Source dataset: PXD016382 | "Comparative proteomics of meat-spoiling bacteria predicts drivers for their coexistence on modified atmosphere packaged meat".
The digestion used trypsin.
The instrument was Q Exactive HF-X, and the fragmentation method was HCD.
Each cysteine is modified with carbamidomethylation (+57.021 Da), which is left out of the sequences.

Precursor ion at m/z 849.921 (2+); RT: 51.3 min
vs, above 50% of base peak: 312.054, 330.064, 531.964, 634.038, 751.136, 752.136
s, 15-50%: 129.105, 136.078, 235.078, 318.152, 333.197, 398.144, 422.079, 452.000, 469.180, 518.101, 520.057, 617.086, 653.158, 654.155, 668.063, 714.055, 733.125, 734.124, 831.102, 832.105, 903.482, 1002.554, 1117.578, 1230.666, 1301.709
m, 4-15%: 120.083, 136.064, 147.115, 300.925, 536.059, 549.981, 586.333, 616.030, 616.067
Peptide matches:
* M[+15.9949]SYALDVGSNQLAWK - 99%
Formula: C75H115N19O24S; Calculated monoisotopic mass: 1697.8083 Da; Cleavages seen: 8 of 14; Measured neutral mass: 1697.827 Da
Assignments: 129.105 = y_1-H2O, 136.078 = Imm-Y, 147.115 = y_1, 235.078 = b_2, 333.197 = y_2, 398.144 = b_3, 469.180 = b_4, 903.482 = y_8, 1002.554 = y_9, 1117.578 = y_10, 1230.666 = y_11, 1301.709 = y_12